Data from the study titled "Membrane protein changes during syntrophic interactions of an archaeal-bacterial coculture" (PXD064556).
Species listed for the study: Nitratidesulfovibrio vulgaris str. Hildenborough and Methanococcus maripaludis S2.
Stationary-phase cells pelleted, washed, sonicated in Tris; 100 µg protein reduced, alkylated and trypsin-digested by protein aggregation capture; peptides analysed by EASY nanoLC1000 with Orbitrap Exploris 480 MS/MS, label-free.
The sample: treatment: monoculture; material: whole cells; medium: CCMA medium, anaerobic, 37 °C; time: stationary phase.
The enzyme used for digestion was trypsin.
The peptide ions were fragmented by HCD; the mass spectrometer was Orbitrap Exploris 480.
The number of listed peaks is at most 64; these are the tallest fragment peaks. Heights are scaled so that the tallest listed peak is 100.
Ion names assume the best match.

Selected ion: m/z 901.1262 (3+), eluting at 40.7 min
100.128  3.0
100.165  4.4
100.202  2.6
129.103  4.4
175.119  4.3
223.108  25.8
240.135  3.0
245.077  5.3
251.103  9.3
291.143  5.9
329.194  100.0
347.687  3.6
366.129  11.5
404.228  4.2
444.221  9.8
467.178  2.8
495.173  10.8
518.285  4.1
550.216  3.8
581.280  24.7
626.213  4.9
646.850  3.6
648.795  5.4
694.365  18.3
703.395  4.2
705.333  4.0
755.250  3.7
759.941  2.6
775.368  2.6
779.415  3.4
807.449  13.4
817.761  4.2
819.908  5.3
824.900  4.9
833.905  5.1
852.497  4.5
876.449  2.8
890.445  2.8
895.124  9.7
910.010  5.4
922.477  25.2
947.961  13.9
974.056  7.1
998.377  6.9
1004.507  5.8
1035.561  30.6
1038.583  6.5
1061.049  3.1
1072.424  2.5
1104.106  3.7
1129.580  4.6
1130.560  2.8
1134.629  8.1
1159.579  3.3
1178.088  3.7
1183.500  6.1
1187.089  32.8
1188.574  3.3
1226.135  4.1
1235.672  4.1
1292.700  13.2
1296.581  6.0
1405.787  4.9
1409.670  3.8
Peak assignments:
y1 +R	175.12
y3 +PG	329.19
y4 +D	444.22
y5 +H	581.28
y5^2	291.14
y6 +L	694.37
y6^2	347.69
y7 +I	807.45
y7^2	404.23
y8 +D	922.48
y9 +I	1035.56
y9^2	518.29
y10 +V	1134.63
y11 +T	1235.67
y12 +G	1292.70
y12^2	646.85
y13 +L	1405.79
y13^2	703.40
y14^2 +I	759.94
y16^2 +GK	852.50
y17^2 +D	910.01
y18^2 +K	974.06
y19^2 +E	1038.58
y20^2 +M	1104.11
y21^3 +E	779.42
y22^2 +D	1226.14
y22^3	817.76
b2 +SY	251.10
b3 +D	366.13
b4 +E	495.17
b5 +M	626.21
b6 +E	755.25
b8 +KD	998.38
b10 +GK	1183.50
b11 +I	1296.58
b11^2	648.80
b12 +L	1409.67
b12^2	705.33
b15^2 +GTV	833.91
b16^2 +I	890.45
b17^2 +D	947.96
b18^2 +I	1004.51
b19^2 +L	1061.05
b20^2 +H	1129.58
b21^2 +D	1187.09
b14-H2O^2	775.37
b15-H2O^2	824.90
b21-H2O^2	1178.09
a2	223.11
a4	467.18
parent-H2O^3	895.12
internal DE	245.08
Top candidate: SYDEMEKDGKILGTVIDILHDPGR (confidence 0.99)
Modifications: none | Molecular formula: C117H189N31O40S | Monoisotopic mass: 2700.3429 Da | Error: +5.1 ppm | Explained intensity: 93% | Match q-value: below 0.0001 | Protein match: Large ribosomal subunit protein uL2 (rpl2, Q6LX08) | Precursor neutral mass: 2700.357 Da | Order not shown by the fragments: S1-Y2, G9-K10, P22-G23